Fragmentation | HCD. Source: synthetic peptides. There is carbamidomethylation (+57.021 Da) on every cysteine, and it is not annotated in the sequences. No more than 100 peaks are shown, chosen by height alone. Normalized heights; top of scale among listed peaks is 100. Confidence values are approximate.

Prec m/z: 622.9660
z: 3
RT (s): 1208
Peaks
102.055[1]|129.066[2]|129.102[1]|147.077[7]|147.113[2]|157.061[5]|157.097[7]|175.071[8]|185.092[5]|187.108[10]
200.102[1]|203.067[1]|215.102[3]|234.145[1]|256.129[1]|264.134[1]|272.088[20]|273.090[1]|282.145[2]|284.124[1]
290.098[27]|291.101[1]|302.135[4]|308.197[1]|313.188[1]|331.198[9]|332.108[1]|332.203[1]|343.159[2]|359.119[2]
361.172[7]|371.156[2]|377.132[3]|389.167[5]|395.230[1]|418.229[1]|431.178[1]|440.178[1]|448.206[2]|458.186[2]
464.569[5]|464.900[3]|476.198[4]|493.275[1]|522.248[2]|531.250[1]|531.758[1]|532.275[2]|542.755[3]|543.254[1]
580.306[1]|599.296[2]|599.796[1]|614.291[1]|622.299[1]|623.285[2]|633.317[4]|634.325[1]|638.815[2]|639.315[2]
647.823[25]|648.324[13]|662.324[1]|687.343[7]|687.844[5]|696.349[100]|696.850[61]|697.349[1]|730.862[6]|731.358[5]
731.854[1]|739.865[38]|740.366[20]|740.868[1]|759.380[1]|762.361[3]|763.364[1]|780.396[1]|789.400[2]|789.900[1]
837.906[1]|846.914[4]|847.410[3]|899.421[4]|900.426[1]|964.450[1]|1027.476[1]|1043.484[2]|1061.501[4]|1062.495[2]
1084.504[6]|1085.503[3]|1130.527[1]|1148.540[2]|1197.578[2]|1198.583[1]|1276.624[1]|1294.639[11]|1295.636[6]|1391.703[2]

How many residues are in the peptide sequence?
19 amino acid residues.

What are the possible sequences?
SSDVSPPLGQHETGGSPSK, probability 99%

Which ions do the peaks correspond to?
102.055 imm E | 129.102 y1-H2O | 147.077 a2 | 147.113 y1 | 157.061 b2-H2O | 157.097 y3-H2O²⁺ | 175.071 b2 | 185.092 internal-SP | 187.108 internal-VS | 203.067 internal-SD | 215.102 internal-DV | 234.145 y2 | 264.134 internal-SPP-H2O | 272.088 b3-H2O | 273.090 b3-H2O M+1 | 282.145 internal-SPP | 284.124 internal-SDV-H2O | 290.098 b3 | 291.101 b3 M+1 | 302.135 internal-SDV | 308.197 internal-PPL | 313.188 y3-H2O | 331.198 y3 | 332.203 y3 M+1 | 361.172 a4 | 371.156 b4-H2O | 389.167 b4 | 395.230 internal-SPPL | 418.229 y4 | 448.206 a5 | 458.186 b5-H2O | 476.198 b5 | 493.275 internal-PPLGQ | 532.275 y6 | 542.755 y11²⁺ | 543.254 y11²⁺ M+1 | 599.296 y12²⁺ | 599.796 y12²⁺ M+1 | 633.317 y7 | 634.325 y7 M+1 | 638.815 y13-H2O²⁺ | 639.315 y13-H2O²⁺ M+1 | 647.823 y13²⁺ | 648.324 y13²⁺ M+1 | 662.324 internal-PLGQHE | 687.343 y14-H2O²⁺ | 687.844 y14-H2O²⁺ M+1 | 696.349 y14²⁺ | 696.850 y14²⁺ M+1 | 697.349 y14²⁺ M+2 | 730.862 y15-H2O²⁺ | 731.358 y15-H2O²⁺ M+1 | 731.854 y15-H2O²⁺ M+2 | 739.865 y15²⁺ | 740.366 y15²⁺ M+1 | 740.868 y15²⁺ M+2 | 762.361 y8 | 763.364 y8 M+1 | 780.396 y16-H2O²⁺ | 789.400 y16²⁺ | 789.900 y16²⁺ M+1 | 837.906 y17-H2O²⁺ | 846.914 y17²⁺ | 847.410 y17²⁺ M+1 | 899.421 y9 | 900.426 y9 M+1 | 1027.476 y10 | 1084.504 y11 | 1085.503 y11 M+1 | 1197.578 y12 | 1198.583 y12 M+1 | 1276.624 y13-H2O | 1294.639 y13 | 1295.636 y13 M+1 | 1391.703 y14